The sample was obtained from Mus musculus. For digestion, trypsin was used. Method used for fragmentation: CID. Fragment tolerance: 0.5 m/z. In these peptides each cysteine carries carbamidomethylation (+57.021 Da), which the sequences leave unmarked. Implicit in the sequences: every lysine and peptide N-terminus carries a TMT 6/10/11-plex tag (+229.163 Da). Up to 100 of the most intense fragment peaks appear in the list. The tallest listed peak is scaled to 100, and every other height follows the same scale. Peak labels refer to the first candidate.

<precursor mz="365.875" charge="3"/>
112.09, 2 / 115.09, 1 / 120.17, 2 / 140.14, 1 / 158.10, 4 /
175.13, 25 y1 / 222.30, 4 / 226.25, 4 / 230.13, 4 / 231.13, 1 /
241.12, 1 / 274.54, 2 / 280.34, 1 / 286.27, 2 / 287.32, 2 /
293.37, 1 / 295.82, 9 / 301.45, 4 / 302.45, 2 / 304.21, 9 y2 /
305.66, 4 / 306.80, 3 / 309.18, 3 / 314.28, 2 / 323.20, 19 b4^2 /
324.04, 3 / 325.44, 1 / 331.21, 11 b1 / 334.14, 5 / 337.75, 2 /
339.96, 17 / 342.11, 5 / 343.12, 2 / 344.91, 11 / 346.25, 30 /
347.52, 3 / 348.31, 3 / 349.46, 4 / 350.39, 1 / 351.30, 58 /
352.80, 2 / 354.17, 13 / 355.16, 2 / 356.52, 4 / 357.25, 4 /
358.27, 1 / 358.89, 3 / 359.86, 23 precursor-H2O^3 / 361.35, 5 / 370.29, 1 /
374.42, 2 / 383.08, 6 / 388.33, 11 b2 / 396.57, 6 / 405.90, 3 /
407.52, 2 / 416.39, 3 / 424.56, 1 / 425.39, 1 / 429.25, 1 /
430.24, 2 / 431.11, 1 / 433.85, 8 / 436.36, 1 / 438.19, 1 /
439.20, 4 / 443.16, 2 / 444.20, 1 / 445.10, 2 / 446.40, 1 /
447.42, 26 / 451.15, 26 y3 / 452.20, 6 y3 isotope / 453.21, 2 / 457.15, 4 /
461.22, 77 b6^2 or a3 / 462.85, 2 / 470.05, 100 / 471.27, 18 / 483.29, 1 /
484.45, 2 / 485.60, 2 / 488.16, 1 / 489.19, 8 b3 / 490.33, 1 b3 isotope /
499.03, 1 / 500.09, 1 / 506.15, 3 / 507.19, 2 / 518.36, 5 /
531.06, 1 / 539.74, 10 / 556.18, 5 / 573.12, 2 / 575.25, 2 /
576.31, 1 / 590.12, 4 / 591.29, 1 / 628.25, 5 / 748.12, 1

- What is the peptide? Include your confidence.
  TGTRFER (prob. 0.95)

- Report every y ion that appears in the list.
  y1, y2 and y3.

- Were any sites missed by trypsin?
  Yes, 1; the enzyme did not cut after R4.

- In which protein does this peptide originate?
  26S proteasome non-ATPase regulatory subunit 5 (Psmd5, Q8BJY1), residues 335 to 341.